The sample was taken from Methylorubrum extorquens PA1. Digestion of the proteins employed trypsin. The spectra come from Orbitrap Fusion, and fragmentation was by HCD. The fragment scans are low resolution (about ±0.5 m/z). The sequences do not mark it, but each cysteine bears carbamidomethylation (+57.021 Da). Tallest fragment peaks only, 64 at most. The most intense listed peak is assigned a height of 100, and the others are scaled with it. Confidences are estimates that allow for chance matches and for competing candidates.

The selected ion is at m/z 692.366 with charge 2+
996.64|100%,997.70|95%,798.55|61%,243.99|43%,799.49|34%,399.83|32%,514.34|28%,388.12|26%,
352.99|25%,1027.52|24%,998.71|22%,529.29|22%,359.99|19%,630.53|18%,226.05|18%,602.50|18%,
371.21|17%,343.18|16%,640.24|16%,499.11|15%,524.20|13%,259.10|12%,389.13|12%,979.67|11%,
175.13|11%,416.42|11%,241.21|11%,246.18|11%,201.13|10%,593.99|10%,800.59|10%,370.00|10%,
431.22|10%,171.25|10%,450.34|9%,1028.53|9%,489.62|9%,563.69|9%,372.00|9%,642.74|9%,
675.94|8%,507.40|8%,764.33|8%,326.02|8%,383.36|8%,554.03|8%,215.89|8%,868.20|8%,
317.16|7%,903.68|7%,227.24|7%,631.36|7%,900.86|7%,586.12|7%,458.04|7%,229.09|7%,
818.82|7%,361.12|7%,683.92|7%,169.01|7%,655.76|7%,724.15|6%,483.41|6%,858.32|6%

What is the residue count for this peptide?
14 residues long.

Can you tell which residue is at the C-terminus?
Arginine, R.

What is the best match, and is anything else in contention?
#1 GSNEPTPATLVAAR (99%)

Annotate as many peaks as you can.
175.13 y1; 229.09 y2-NH3; 246.18 y2; 259.10 b3; 317.16 y3; 371.21 b4-NH3; 388.12 b4; 399.83 y8(2+); 416.42 y4; 450.34 y9(2+); 529.29 y5; 586.12 b6; 630.53 y6; 631.36 y6 M+1; 798.55 y8; 799.49 y8 M+1; 996.64 y10

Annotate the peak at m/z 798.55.
mz=798.55; ion=y8; description=the last 8 residues (PATLVAAR), charge 1+

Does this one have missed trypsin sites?
Missed sites: 0.